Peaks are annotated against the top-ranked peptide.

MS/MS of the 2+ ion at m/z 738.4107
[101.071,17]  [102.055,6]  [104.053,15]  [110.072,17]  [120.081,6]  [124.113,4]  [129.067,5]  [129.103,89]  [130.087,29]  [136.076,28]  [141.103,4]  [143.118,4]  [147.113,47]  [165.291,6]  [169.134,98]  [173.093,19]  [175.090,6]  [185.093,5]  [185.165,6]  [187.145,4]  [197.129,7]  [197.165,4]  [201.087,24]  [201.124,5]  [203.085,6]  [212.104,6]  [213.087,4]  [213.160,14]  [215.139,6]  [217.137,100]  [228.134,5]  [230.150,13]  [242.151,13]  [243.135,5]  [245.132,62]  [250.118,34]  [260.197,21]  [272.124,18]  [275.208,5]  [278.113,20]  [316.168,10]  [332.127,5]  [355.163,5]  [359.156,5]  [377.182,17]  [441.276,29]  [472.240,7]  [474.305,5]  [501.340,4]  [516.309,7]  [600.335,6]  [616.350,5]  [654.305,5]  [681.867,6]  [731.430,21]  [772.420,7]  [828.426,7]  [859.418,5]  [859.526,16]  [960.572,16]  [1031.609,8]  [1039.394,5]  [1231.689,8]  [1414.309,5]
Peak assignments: 147.113 [y1], 260.197 [y2], 501.340 [y4], 731.430 [y6], 859.526 [y7], 960.572 [y8], 1031.609 [y9], 516.309 [y9++], 1231.689 [y11], 616.350 [y11++], 681.867 [y12++], 245.132 [b2], 316.168 [b3], 129.103 [y1-H2O], 130.087 [y1-NH3], 828.426 [b8-H2O], 217.137 [a2], 272.124 [int(AEA)], 332.127 [int(MAE)], 359.156 [int(TEQ)], 472.240 [int(TEQL)], 101.071 [immonium Q], 102.055 [immonium E], 104.053 [immonium M]
Best match: LMAEATKTEQLIK
Confidence: almost certain, 99%
Modifications: none | Elemental formula: C64H114N16O21S | Monoisotopic mass: 1474.8065 Da | Precursor error: +0.2 ppm | Explained intensity: 53% | Bonds covered: 10 of 12 | Source protein: Dimethylaniline monooxygenase [N-oxide-forming] 4 (Fmo4, Q8VHG0) | Location: 403-415 | Taxon: Mus musculus | Stretches of unproven order: T8-E9, Q10-L11

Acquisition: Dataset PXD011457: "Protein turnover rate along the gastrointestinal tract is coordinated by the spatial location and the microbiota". Species sampled: Mus musculus. Conditions of this sample: fraction: SAX fraction pH 11. Protein cleavage by trypsin. Peptides were fragmented with HCD.